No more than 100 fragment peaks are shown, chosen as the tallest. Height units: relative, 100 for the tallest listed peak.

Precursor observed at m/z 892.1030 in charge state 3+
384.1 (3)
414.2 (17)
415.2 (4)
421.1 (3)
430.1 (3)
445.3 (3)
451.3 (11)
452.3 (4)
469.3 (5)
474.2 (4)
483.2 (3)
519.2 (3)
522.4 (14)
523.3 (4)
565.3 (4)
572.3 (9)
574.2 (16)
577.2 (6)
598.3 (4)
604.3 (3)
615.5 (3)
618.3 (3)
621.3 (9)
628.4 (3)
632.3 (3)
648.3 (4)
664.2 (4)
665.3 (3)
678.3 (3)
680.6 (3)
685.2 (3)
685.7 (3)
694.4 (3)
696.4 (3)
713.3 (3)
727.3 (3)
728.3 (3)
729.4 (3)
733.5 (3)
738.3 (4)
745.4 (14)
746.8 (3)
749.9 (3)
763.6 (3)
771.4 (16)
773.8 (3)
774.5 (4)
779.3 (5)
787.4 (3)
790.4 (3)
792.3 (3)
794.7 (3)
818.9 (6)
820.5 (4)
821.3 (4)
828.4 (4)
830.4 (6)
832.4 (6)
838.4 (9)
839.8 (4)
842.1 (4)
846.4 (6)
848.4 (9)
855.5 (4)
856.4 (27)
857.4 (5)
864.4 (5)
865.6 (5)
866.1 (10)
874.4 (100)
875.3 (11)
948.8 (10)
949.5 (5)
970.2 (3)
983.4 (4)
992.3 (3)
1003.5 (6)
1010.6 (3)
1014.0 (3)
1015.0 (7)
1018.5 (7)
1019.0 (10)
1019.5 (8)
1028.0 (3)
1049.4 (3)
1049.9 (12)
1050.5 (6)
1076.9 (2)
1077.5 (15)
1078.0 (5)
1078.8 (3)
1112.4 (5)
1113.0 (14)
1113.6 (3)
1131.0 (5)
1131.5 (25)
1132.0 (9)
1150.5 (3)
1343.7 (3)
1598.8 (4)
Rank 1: (tmtpro)-DVPGTFEVGYEVEGNEAYPAAR (90%)
Modifications: a TMTpro tag on the N-terminus; Molecular formula: C113[13C]7H177N27[15N]2O40; Share of listed intensity explained: 28%; Cleavages seen: 8 of 21; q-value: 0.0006; From protein: Forsythia cell detaching factor protein (KY5_6874c, A0A291QJY9); Protein's organism: Streptomyces formicae; Stretches of unproven order: D1-V2, P3-T5, F6-E7, G9-V12, E13-E16, P19-R22
Fragment annotation:
y4: 414.2
y4 M+1: 415.2
b2: 519.2
b3-H2O: 598.3
y6: 648.3
y14^2+: 763.6
b5: 774.5
y8-NH3: 874.4
y8-NH3 M+1: 875.3
b17^2+: 1049.9
b7: 1050.5
y10: 1077.5

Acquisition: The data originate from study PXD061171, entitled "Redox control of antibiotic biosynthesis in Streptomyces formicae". In terms of species, the sample is from Streptomyces formicae. Experimental condition: material: whole-cell biomass; medium: SFM agar; time: 5 days growth. Protein cleavage by trypsin. The measurements used Orbitrap Eclipse as the mass spectrometer and CID for fragmentation. Low-resolution MS/MS; allow 0.5 m/z on fragment masses.